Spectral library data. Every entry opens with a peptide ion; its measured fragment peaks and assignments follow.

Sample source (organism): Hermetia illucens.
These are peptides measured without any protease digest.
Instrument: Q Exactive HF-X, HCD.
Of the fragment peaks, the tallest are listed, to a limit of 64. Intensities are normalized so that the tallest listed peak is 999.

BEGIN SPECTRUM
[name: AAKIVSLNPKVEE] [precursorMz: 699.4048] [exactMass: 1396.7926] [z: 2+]
│ Peak │ m/z │ Relative intensity │ ion │
│ 1 │ 101.0713 │ 21 │  │
│ 2 │ 110.0716 │ 109 │  │
│ 3 │ 115.0871 │ 45 │ a_2 │
│ 4 │ 116.0709 │ 32 │  │
│ 5 │ 129.1025 │ 999 │  │
│ 6 │ 130.0499 │ 21 │ y_1-H2O │
│ 7 │ 136.0762 │ 38 │  │
│ 8 │ 143.0814 │ 42 │ b_2 │
│ 9 │ 183.1495 │ 35 │  │
│ 10 │ 187.1080 │ 24 │ VS internal │
│ 11 │ 197.1647 │ 37 │  │
│ 12 │ 200.1396 │ 70 │ AK internal │
│ 13 │ 201.1234 │ 40 │ SL internal │
│ 14 │ 213.1244 │ 21 │  │
│ 15 │ 216.5589 │ 67 │  │
│ 16 │ 216.5862 │ 50 │  │
│ 17 │ 225.0434 │ 22 │  │
│ 18 │ 226.1551 │ 348 │ PK internal │
│ 19 │ 229.1183 │ 61 │ VE internal │
│ 20 │ 231.1705 │ 22 │  │
│ 21 │ 239.0958 │ 29 │  │
│ 22 │ 241.0840 │ 25 │  │
│ 23 │ 259.0927 │ 81 │ y_2-H2O │
│ 24 │ 271.1765 │ 146 │ b_3 │
│ 25 │ 277.1027 │ 21 │ y_2 │
│ 26 │ 319.1404 │ 27 │  │
│ 27 │ 323.1724 │ 24 │  │
│ 28 │ 325.2242 │ 52 │ PKV internal │
│ 29 │ 340.1978 │ 49 │ NPK internal │
│ 30 │ 341.2157 │ 20 │  │
│ 31 │ 356.2656 │ 30 │ a_4 │
│ 32 │ 366.2496 │ 104 │ b_4-H2O │
│ 33 │ 370.2458 │ 50 │  │
│ 34 │ 376.1726 │ 22 │ y_3 │
│ 35 │ 384.2604 │ 318 │ b_4 │
│ 36 │ 414.2368 │ 20 │ VSLN internal │
│ 37 │ 436.2567 │ 29 │  │
│ 38 │ 439.2649 │ 41 │ b_9-NH3++ │
│ 39 │ 440.2840 │ 21 │  │
│ 40 │ 454.2685 │ 46 │ PKVE internal │
│ 41 │ 455.3357 │ 24 │ a_5 │
│ 42 │ 483.3301 │ 96 │ b_5 │
│ 43 │ 504.2693 │ 36 │ y_4 │
│ 44 │ 552.3524 │ 30 │ b_6-H2O │
│ 45 │ 561.3556 │ 21 │ b_11++ │
│ 46 │ 568.3064 │ 26 │  │
│ 47 │ 570.3607 │ 26 │ b_6 │
│ 48 │ 583.3066 │ 21 │ y_5-H2O │
│ 49 │ 601.3199 │ 313 │ y_5 │
│ 50 │ 628.3688 │ 35 │ y_11++ │
│ 51 │ 639.3845 │ 73 │  │
│ 52 │ 683.4478 │ 29 │ b_7 │
│ 53 │ 715.3633 │ 53 │ y_6 │
│ 54 │ 738.4525 │ 71 │  │
│ 55 │ 768.4263 │ 34 │  │
│ 56 │ 780.4638 │ 22 │ b_8-NH3 │
│ 57 │ 797.4904 │ 50 │ b_8 │
│ 58 │ 823.9090 │ 31 │  │
│ 59 │ 828.4415 │ 26 │ y_7 │
│ 60 │ 851.5341 │ 26 │  │
│ 61 │ 867.4871 │ 37 │  │
│ 62 │ 915.4777 │ 109 │ y_8 │
│ 63 │ 1014.5483 │ 158 │ y_9 │
│ 64 │ 1127.6357 │ 71 │ y_10 │
END SPECTRUM
Estimated confidence: 0.99

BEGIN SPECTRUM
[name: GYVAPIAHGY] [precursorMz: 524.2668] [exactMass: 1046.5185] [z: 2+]
│ Peak │ m/z │ Relative intensity │ ion │
│ 1 │ 84.0451 │ 67 │  │
│ 2 │ 84.0814 │ 189 │  │
│ 3 │ 86.0970 │ 490 │ imm(L/I) │
│ 4 │ 101.0716 │ 34 │  │
│ 5 │ 102.0556 │ 41 │  │
│ 6 │ 110.0716 │ 369 │ imm(H) │
│ 7 │ 116.0711 │ 94 │  │
│ 8 │ 120.0810 │ 84 │  │
│ 9 │ 129.0657 │ 40 │  │
│ 10 │ 129.1022 │ 314 │  │
│ 11 │ 130.0501 │ 74 │  │
│ 12 │ 130.0866 │ 37 │  │
│ 13 │ 136.0757 │ 454 │ imm(Y) │
│ 14 │ 143.1181 │ 109 │ VA-CO internal │
│ 15 │ 157.1342 │ 38 │  │
│ 16 │ 169.0969 │ 37 │ AP internal │
│ 17 │ 171.1128 │ 121 │ VA internal │
│ 18 │ 175.1191 │ 49 │  │
│ 19 │ 181.1087 │ 82 │ AH-CO internal │
│ 20 │ 182.0809 │ 41 │ y_1 │
│ 21 │ 183.1497 │ 73 │ PI-CO internal │
│ 22 │ 193.0770 │ 47 │  │
│ 23 │ 193.0973 │ 999 │ a_2 │
│ 24 │ 195.0881 │ 102 │ HG internal │
│ 25 │ 199.1806 │ 33 │  │
│ 26 │ 209.1039 │ 230 │ AH internal │
│ 27 │ 211.1450 │ 52 │ PI internal │
│ 28 │ 213.1235 │ 55 │  │
│ 29 │ 221.0920 │ 950 │ b_2 │
│ 30 │ 266.1248 │ 46 │ AHG internal │
│ 31 │ 275.1396 │ 101 │  │
│ 32 │ 282.1824 │ 88 │ API internal │
│ 33 │ 283.1431 │ 34 │  │
│ 34 │ 299.2089 │ 45 │  │
│ 35 │ 302.0583 │ 33 │  │
│ 36 │ 304.8838 │ 37 │  │
│ 37 │ 309.1328 │ 34 │  │
│ 38 │ 312.0999 │ 50 │  │
│ 39 │ 320.1607 │ 459 │ b_3 │
│ 40 │ 329.1719 │ 313 │ y_6++ │
│ 41 │ 350.1831 │ 63 │  │
│ 42 │ 353.2190 │ 43 │ APIA internal │
│ 43 │ 355.1433 │ 42 │  │
│ 44 │ 372.1241 │ 57 │  │
│ 45 │ 373.1533 │ 56 │  │
│ 46 │ 376.1609 │ 512 │ y_3 │
│ 47 │ 391.2462 │ 87 │  │
│ 48 │ 412.1608 │ 99 │  │
│ 49 │ 419.2412 │ 142 │ PIAH internal │
│ 50 │ 429.1875 │ 42 │ y_4-H2O │
│ 51 │ 447.1985 │ 206 │ y_4 │
│ 52 │ 462.2803 │ 64 │  │
│ 53 │ 476.2615 │ 101 │ PIAHG internal │
│ 54 │ 480.2278 │ 185 │  │
│ 55 │ 490.2793 │ 93 │  │
│ 56 │ 494.2767 │ 42 │  │
│ 57 │ 495.1772 │ 53 │  │
│ 58 │ 496.2237 │ 110 │  │
│ 59 │ 547.3017 │ 36 │  │
│ 60 │ 560.2849 │ 45 │ y_5 │
│ 61 │ 657.3337 │ 398 │ y_6 │
│ 62 │ 686.0635 │ 52 │  │
│ 63 │ 728.3715 │ 229 │ y_7 │
│ 64 │ 827.4429 │ 55 │ y_8 │
END SPECTRUM
Estimated confidence: 0.99

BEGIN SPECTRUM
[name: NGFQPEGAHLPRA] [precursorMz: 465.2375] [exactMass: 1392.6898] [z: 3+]
│ Peak │ m/z │ Relative intensity │ ion │
│ 1 │ 101.0712 │ 78 │ imm(Q) │
│ 2 │ 110.0718 │ 135 │ imm(H) │
│ 3 │ 116.0710 │ 73 │  │
│ 4 │ 120.0809 │ 280 │ imm(F) │
│ 5 │ 129.1023 │ 209 │  │
│ 6 │ 130.0500 │ 48 │  │
│ 7 │ 130.0652 │ 75 │  │
│ 8 │ 136.0756 │ 107 │  │
│ 9 │ 156.0770 │ 44 │  │
│ 10 │ 157.0972 │ 66 │  │
│ 11 │ 159.0920 │ 67 │  │
│ 12 │ 167.0558 │ 66 │  │
│ 13 │ 168.0561 │ 44 │  │
│ 14 │ 169.0527 │ 64 │  │
│ 15 │ 171.1134 │ 44 │  │
│ 16 │ 171.1490 │ 62 │  │
│ 17 │ 172.0719 │ 75 │ b_2 │
│ 18 │ 185.0919 │ 37 │  │
│ 19 │ 199.1077 │ 77 │  │
│ 20 │ 201.1227 │ 52 │  │
│ 21 │ 215.1377 │ 37 │  │
│ 22 │ 216.4481 │ 228 │  │
│ 23 │ 216.4749 │ 155 │  │
│ 24 │ 223.0645 │ 69 │  │
│ 25 │ 227.1021 │ 48 │  │
│ 26 │ 274.1182 │ 46 │  │
│ 27 │ 274.1871 │ 45 │  │
│ 28 │ 301.0613 │ 40 │  │
│ 29 │ 302.1122 │ 37 │ b_3-NH3 │
│ 30 │ 304.9018 │ 48 │  │
│ 31 │ 319.1385 │ 49 │ b_3 │
│ 32 │ 343.0182 │ 53 │  │
│ 33 │ 343.2095 │ 101 │ y_3 │
│ 34 │ 344.0172 │ 96 │  │
│ 35 │ 351.6819 │ 97 │  │
│ 36 │ 359.0268 │ 49 │  │
│ 37 │ 360.0288 │ 256 │  │
│ 38 │ 361.0267 │ 477 │  │
│ 39 │ 361.2096 │ 38 │ y_7++ │
│ 40 │ 362.0264 │ 999 │  │
│ 41 │ 405.2712 │ 40 │  │
│ 42 │ 416.2600 │ 67 │  │
│ 43 │ 421.7232 │ 39 │  │
│ 44 │ 430.0920 │ 83 │  │
│ 45 │ 431.0875 │ 67 │  │
│ 46 │ 432.0876 │ 630 │  │
│ 47 │ 448.1201 │ 72 │  │
│ 48 │ 456.2925 │ 60 │ y_4 │
│ 49 │ 474.2579 │ 177 │ y_9++ │
│ 50 │ 515.3289 │ 42 │  │
│ 51 │ 522.9413 │ 56 │  │
│ 52 │ 529.2809 │ 98 │ y_10-H2O++ │
│ 53 │ 529.7712 │ 117 │ y_10-NH3++ │
│ 54 │ 545.3068 │ 49 │  │
│ 55 │ 570.2858 │ 34 │  │
│ 56 │ 593.3465 │ 50 │ y_5 │
│ 57 │ 605.2992 │ 41 │  │
│ 58 │ 612.3851 │ 83 │  │
│ 59 │ 616.3434 │ 61 │  │
│ 60 │ 702.3524 │ 41 │  │
│ 61 │ 721.4069 │ 76 │ y_7 │
│ 62 │ 745.3820 │ 83 │  │
│ 63 │ 850.4565 │ 43 │ y_8 │
│ 64 │ 947.5006 │ 71 │ y_9 │
END SPECTRUM
Estimated confidence: 0.99